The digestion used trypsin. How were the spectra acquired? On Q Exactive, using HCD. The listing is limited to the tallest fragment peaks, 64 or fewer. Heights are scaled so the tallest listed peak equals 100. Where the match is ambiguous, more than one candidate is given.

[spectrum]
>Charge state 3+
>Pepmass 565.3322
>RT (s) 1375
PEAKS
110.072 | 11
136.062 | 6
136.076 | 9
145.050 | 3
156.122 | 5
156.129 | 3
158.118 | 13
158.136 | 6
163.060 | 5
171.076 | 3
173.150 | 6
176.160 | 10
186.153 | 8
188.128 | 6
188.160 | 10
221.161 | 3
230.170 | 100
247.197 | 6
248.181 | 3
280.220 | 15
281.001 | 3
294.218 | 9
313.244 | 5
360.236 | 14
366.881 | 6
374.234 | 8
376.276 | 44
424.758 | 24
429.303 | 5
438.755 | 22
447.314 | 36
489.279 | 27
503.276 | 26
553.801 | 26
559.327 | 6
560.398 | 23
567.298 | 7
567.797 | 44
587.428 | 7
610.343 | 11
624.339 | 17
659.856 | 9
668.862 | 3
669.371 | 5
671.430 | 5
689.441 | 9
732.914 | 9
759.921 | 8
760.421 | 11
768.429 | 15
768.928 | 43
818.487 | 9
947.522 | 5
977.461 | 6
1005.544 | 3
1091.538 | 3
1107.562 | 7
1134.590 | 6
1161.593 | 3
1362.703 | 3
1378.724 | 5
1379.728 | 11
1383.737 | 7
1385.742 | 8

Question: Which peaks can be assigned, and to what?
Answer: 230.17 -> whole tag; 567.80 -> b5^2+; 376.28 -> y1; 447.31 -> y2; 503.28 -> b4^2+; 560.40 -> y3; 438.76 -> b3^2+; 624.34 -> b6^2+; 294.22 -> b1^2+; 659.86 -> b7^2+; 818.49 -> y5; 689.44 -> y4; 374.23 -> b2^2+; 1107.56 -> y7; 587.43 -> b1; 1134.59 -> b5; 559.33 -> prec-H2O^3+; 429.30 -> y2-H2O; 671.43 -> y4-H2O; 947.52 -> y6; 1005.54 -> b4

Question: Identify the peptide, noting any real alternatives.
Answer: [TMT6plex]-K[TMT6plex]C[Carbamidomethyl]EEELAK[TMT6plex]
Estimated confidence: 99%

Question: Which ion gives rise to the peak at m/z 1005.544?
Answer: m/z 1005.544 = b4; the first 4 residues (KCEE), charge 1+.

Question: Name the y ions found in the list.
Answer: y1, y2, y3, y4, y5, y6 and y7.

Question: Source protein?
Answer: Kinesin-1 heavy chain (Kif5b, Q61768), residues 420 to 427.